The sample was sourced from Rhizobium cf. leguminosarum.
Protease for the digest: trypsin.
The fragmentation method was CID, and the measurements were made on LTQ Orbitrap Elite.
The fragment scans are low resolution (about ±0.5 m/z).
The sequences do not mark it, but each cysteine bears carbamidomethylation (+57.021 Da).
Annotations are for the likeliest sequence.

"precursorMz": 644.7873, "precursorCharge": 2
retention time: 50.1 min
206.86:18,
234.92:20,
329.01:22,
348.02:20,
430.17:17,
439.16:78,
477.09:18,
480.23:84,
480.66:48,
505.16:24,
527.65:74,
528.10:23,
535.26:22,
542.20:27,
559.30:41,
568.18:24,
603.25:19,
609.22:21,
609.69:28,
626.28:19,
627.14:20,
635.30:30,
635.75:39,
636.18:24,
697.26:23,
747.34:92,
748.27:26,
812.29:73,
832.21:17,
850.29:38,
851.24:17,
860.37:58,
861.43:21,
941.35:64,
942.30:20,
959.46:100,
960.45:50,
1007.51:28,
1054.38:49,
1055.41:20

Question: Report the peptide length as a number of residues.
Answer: Length: 11 residues.

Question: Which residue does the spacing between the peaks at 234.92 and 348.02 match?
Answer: Spacing 113.10 -> leucine or isoleucine (L/I), residue mass 113.08.

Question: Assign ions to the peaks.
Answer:
439.16,y4
527.65,y9^2
812.29,y7
941.35,y8
1054.38,y9
635.75,precursor-H2O^2
850.29,b7
568.18,y5
697.26,y6
942.30,y8+i
1055.41,y9+i
234.92,b2
348.02,b3
477.09,b4
832.21,b7-H2O
851.24,b7+i

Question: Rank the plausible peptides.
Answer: SFLEDEEPSVH (90%); alternatively SFLEEDEPSVH (5%)
More than one peptide fits the precursor and some of the fragments.

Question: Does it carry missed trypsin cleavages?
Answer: No missed sites.

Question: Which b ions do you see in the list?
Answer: b2, b3, b4 and b7.